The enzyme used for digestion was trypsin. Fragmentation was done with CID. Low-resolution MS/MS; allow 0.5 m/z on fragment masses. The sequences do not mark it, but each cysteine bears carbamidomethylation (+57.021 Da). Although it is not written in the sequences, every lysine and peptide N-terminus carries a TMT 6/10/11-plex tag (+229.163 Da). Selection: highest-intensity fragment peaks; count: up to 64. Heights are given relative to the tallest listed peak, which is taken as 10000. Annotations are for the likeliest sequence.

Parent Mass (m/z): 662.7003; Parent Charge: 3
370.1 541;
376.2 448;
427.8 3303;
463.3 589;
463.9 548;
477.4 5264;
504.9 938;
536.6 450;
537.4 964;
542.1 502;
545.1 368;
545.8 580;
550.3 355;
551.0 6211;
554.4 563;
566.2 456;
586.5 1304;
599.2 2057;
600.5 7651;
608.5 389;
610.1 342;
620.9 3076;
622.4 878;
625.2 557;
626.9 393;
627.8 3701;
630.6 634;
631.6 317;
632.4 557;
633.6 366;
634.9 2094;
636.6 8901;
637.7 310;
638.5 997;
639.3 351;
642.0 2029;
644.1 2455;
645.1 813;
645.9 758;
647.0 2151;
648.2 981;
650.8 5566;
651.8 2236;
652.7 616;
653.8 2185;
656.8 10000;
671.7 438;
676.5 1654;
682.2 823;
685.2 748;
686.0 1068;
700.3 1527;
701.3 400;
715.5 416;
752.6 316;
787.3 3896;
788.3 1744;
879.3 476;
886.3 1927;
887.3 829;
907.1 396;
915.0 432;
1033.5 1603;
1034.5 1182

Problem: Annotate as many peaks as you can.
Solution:
427.8	b6²⁺
477.4	b7²⁺
551.0	b8²⁺
599.2	y5
600.5	b9²⁺
634.9	b10-H2O²⁺
644.1	b10²⁺
656.8	precursor-H2O³⁺
700.3	y6
701.3	y6+i
787.3	y7
788.3	y7+i
886.3	y8
887.3	y8+i
1033.5	y9
1034.5	y9+i

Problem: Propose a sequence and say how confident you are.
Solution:
  AISHTDVFVSTPVLDR	99%

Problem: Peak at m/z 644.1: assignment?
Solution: mz=644.1; ion=b10²⁺; description=the first 10 residues (AISHTDVFVS), charge 2+

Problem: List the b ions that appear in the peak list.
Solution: b6, b7, b8, b9 and b10.

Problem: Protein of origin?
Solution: Protein shisa-6 (Shisa6, Q3UH99), residues 448 to 463.

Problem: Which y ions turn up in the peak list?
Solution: y5, y6, y7, y8 and y9.